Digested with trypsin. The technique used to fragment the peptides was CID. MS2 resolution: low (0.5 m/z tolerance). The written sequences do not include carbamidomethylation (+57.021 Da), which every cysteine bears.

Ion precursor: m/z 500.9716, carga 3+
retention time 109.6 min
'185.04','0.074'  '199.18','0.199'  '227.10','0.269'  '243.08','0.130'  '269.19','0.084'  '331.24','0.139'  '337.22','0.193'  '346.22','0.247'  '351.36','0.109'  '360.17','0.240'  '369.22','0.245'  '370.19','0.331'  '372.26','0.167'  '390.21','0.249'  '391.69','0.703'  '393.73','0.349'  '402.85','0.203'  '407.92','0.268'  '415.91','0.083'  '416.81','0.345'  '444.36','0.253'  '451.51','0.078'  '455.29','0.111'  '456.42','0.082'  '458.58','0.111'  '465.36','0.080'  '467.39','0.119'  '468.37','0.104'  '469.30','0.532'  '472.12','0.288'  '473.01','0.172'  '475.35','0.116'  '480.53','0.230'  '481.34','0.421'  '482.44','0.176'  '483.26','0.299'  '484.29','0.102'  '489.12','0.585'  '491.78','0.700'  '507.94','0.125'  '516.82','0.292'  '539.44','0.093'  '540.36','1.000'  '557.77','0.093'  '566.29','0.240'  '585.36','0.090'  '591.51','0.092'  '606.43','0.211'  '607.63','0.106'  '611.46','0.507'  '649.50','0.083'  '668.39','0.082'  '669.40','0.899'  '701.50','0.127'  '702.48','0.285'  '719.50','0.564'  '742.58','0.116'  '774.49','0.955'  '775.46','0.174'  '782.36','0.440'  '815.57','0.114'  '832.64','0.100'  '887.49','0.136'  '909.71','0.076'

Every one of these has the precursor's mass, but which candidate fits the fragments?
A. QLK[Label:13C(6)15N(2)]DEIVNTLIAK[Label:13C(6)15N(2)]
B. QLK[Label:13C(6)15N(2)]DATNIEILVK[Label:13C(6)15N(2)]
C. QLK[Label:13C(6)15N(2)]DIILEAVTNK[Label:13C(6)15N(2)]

The answer is C.

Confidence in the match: near certain
Fragment matches: 269.19 (y2) | 351.36 (b6-H2O^2+) | 360.17 (b6^2+ or b3-H2O) | 370.19 (y3) | 391.69 (y7^2+) | 407.92 (b7-H2O^2+) | 416.81 (b7^2+) | 465.36 (a4) | 469.30 (y4) | 481.34 (b8^2+) | 507.94 (b9-H2O^2+) | 516.82 (b9^2+) | 540.36 (y5) | 566.29 (b10^2+) | 606.43 (b5) | 607.63 (b5 M+1) | 669.40 (y6) | 701.50 (b6-H2O) | 719.50 (b6) | 782.36 (y7) | 832.64 (b7)